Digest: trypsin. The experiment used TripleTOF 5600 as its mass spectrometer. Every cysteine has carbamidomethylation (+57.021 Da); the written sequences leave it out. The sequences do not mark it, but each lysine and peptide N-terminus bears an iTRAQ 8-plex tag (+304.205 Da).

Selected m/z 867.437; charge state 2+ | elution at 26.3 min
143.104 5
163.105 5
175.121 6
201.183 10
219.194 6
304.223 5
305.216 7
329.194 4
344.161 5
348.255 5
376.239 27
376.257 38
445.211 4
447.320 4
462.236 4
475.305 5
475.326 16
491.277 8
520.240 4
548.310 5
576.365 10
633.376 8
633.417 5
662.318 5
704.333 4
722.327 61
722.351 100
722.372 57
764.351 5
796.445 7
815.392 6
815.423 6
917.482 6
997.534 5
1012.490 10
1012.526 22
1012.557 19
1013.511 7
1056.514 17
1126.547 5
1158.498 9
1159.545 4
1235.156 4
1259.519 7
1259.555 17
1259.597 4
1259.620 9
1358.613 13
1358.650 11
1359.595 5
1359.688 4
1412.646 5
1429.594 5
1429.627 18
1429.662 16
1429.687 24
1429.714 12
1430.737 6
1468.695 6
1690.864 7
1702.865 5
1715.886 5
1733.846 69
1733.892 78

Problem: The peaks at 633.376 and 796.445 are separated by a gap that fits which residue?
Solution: gap=163.069; residue=tyrosine (Y); residue mass=163.063

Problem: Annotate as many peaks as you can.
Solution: 175.121 -> y1+ +R; 462.236 -> y4+ +TGE; 722.351 -> y6+ +PY; 1158.498 -> y10+; 1259.555 -> y11+ +T; 1358.613 -> y12+ +V; 376.257 -> b1+ +A; 475.326 -> b2+ +V; 576.365 -> b3+ +T; 633.376 -> b4+ +G; 796.445 -> b5+ +Y; 1012.526 -> b7+ +TD; 1430.737 -> b11+; 344.161 -> y3-NH3+; 445.211 -> y4-NH3+; 704.333 -> y6-H2O+; 348.255 -> a1+; 447.320 -> a2+

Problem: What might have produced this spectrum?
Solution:
#1 AVTGYTDPYTGER	0.99

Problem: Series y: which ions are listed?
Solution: y1, y4, y6, y10, y11 and y12.

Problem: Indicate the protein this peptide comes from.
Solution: Epiplakin 1 (EPPK1, A0ABI7VST6), residues 2310 to 2322.